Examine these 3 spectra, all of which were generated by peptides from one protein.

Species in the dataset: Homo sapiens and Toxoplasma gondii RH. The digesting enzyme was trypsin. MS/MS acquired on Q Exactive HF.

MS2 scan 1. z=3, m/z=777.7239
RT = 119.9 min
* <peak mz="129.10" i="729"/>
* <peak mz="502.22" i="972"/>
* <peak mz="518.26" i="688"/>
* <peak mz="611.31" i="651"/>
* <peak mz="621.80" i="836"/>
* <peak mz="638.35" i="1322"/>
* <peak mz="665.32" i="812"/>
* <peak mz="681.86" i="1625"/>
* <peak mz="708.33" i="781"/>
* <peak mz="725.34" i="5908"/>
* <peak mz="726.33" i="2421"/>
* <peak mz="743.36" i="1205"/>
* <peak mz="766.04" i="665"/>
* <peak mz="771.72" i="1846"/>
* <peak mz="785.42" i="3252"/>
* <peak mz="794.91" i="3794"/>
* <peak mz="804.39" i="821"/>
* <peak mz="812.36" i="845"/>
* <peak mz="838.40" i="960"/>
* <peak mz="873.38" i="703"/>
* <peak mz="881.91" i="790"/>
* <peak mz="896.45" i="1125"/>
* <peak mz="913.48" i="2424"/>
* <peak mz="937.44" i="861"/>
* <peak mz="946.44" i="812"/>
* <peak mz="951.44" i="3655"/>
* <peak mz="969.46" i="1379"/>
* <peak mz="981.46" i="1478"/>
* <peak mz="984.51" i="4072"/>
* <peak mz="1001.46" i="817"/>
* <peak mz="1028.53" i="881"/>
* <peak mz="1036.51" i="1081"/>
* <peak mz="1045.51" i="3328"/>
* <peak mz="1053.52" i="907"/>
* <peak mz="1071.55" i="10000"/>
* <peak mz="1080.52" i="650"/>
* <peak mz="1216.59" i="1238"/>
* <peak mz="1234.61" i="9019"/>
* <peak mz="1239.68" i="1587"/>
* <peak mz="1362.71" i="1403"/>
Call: QLKEEDPEKYSAQFSQYIK (firm, 99%)
Interpreted peaks: 129.10 -> y1-H2O | 502.22 -> KEED internal | 518.26 -> PEKY internal | 621.80 -> b10-H2O^2 | 638.35 -> y5 | 665.32 -> b11-H2O^2 | 681.86 -> y11^2 | 725.34 -> b6-H2O | 726.33 -> b6-NH3 | 743.36 -> b6 | 771.72 -> precursor-H2O^3 | 785.42 -> y6 | 794.91 -> y13^2 | 838.40 -> b14-H2O^2 | 881.91 -> b15-H2O^2 | 896.45 -> y7-NH3 | 913.48 -> y7 | 946.44 -> b16-NH3^2 | 951.44 -> b8-H2O | 969.46 -> b8 | 981.46 -> y16^2 | 984.51 -> y8 | 1036.51 -> y17-H2O^2 | 1045.51 -> y17^2 | 1071.55 -> y9 | 1080.52 -> b9-NH3 | 1234.61 -> y10 | 1362.71 -> y11

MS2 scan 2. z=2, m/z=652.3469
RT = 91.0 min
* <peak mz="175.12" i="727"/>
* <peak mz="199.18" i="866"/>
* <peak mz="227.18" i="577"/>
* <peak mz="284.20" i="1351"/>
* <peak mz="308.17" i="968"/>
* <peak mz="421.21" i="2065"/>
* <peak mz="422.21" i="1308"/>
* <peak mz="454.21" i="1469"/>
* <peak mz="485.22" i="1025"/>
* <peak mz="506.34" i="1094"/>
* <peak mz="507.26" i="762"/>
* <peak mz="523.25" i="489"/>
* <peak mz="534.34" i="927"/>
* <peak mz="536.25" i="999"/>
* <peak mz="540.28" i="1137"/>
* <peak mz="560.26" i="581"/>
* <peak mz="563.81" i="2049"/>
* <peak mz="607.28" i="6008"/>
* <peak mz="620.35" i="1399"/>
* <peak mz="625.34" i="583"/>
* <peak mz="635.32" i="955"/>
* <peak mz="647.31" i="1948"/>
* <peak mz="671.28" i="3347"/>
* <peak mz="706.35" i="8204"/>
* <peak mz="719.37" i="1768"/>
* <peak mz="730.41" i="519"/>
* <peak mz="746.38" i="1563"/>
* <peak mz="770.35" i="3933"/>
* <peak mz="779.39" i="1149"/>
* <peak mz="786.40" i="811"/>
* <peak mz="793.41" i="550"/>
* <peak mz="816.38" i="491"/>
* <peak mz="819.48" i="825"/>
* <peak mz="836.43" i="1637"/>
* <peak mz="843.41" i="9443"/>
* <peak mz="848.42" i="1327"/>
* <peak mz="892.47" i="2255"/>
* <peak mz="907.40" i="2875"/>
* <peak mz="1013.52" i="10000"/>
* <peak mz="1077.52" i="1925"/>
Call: ILGLHVADYM[Oxidation]R (firm, 99%)
Interpreted peaks: 175.12 -> y1 | 199.18 -> a2 | 227.18 -> b2 | 284.20 -> b3 | 308.17 -> GLH internal | 422.21 -> y7-CH4SO^2 | 454.21 -> y7^2 | 485.22 -> y3 | 506.34 -> a5 | 534.34 -> b5 | 536.25 -> y4-CH4SO | 607.28 -> y5-CH4SO | 620.35 -> precursor-CH4SO^2 | 671.28 -> y5 | 706.35 -> y6-CH4SO | 770.35 -> y6 | 819.48 -> b8 | 843.41 -> y7-CH4SO | 907.40 -> y7 | 1013.52 -> y9-CH4SO | 1077.52 -> y9

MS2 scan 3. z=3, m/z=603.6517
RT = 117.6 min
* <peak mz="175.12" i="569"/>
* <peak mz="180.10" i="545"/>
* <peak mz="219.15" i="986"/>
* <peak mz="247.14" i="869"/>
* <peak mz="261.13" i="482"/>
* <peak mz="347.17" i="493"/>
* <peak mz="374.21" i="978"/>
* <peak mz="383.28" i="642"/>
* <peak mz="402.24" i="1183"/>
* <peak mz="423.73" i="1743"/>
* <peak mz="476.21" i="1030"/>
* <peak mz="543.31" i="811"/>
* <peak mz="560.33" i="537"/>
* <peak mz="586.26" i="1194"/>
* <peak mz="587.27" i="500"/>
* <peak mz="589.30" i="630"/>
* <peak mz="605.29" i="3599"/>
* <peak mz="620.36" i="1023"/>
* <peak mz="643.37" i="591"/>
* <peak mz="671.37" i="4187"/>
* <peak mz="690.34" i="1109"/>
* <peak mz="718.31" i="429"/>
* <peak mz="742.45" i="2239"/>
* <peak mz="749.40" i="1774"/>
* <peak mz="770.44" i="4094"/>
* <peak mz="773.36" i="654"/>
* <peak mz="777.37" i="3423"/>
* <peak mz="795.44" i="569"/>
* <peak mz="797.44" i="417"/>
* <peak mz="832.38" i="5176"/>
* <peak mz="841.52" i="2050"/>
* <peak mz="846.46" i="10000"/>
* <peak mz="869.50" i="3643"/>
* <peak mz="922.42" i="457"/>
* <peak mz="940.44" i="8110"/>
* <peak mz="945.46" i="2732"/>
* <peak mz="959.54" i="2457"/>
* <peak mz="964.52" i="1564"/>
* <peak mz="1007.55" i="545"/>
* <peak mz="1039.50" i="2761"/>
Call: RIIC[Carbamidomethyl]QVVYSTIEGDR (firm, 99%)
Interpreted peaks: 175.12 -> y1 | 347.17 -> y3 | 383.28 -> b3 | 476.21 -> y4 | 543.31 -> b4 | 589.30 -> y5 | 671.37 -> b5 | 690.34 -> y6 | 770.44 -> b6 | 777.37 -> y7 | 841.52 -> a7 | 869.50 -> b7 | 922.42 -> y8-H2O | 940.44 -> y8 | 1039.50 -> y9
Probably mixed in: FVLPEATTSLK, 2+, precursor 603.34. Ions: 247.14 -> b2 | 620.36 -> y6 | 749.40 -> y7 | 846.46 -> y8 | 959.54 -> y9

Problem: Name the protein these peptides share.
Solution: Ribosomal protein L5, putative (BN1205_011140, B9PV52, Toxoplasma gondii).

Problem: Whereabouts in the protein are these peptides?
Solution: RIICQVVYSTIEGDR (59-73), ILGLHVADYMR (202-212), QLKEEDPEKYSAQFSQYIK (213-231).

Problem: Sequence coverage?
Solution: Of the 310 residues in the protein, the peptides cover 45, or 15%.